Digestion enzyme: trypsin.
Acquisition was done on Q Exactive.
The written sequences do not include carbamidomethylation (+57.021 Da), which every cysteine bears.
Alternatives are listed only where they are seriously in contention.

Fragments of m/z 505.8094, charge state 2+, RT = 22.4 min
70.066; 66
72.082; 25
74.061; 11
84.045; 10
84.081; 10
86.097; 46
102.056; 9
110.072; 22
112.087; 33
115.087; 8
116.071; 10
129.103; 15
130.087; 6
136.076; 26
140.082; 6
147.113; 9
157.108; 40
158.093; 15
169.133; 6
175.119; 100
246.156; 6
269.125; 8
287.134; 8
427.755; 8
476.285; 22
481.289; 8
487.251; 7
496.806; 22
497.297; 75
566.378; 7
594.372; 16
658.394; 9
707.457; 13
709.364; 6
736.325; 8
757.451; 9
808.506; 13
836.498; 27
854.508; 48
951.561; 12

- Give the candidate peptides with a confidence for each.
  RPVQILER
Confidence: secure

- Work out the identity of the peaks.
  70.066 → imm(P)
72.082 → imm(V)
84.045 → imm(E-H2O)
86.097 → imm(L/I)
102.056 → imm(E)
112.087 → imm(R-NH3)
157.108 → y1-H2O
158.093 → y1-NH3
175.119 → y1
287.134 → y2-NH3
427.755 → y7 2+
481.289 → b4
496.806 → precursor-H2O 2+
497.297 → precursor-NH3 2+
566.378 → a5
594.372 → b5
658.394 → y5
707.457 → b6
757.451 → y6
808.506 → a7
836.498 → b7
854.508 → y7

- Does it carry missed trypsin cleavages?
  Missed sites: 0.

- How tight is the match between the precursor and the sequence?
  Since the calculated m/z is 505.8089, the error works out to +1.0 ppm.

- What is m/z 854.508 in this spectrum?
  m/z 854.508 represents y7, namely the last 7 residues (PVQILER), charge 1+.

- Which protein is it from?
  RlmI-like PUA domain-containing protein (MXAN_1988, Q1DAV0), residues 364 to 371.